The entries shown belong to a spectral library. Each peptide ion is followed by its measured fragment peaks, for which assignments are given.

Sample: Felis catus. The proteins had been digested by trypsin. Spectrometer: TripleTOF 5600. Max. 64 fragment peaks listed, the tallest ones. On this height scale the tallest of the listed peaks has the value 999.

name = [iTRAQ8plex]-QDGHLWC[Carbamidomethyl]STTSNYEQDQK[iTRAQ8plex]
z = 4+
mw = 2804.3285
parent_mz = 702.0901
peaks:
  110.073[276] imm. H
  136.076[999] imm. Y
  139.091[145]
  141.092[131]
  143.105[131]
  145.105[131]
  147.112[160]
  149.116[145]
  159.092[263] imm. W
  171.075[145]
  201.183[452]
  203.184[204]
  219.193[388]
  240.110[189]
  305.210[260] intact tag
  308.168[124] internal GHL
  320.126[131]
  428.245[237]
  433.261[145]
  433.277[149] b1
  451.299[481]
  451.322[513] y1
  521.268[204] b6(2+)
  548.274[131]
  548.291[190] b2
  548.309[296]
  561.365[204] y2-H2O
  562.351[526] y2-NH3
  579.361[247]
  579.386[263] y2
  601.274[146]
  601.297[175] b7(2+)
  605.319[396] b3
  686.314[219] b9-H2O(2+)
  694.385[218]
  694.418[218]
  696.384[150]
  698.389[215]
  714.367[251]
  714.377[334] a4
  714.389[251]
  714.414[131]
  727.832[164]
  727.861[149]
  741.391[226]
  742.336[131]
  742.372[762]
  742.375[514] b4
  742.404[247]
  780.357[160] b11-H2O(2+)
  805.435[291] y4-NH3
  855.442[262]
  855.449[570] b5
  855.482[204]
  855.505[218]
  1013.505[132]
  1041.524[233] b6
  1041.576[295]
  1173.597[215]
  1179.564[237]
  1202.564[218]
  1270.570[187] b8-H2O
  1353.647[178]
  1455.686[143]
$$$$
Estimated probability: 99%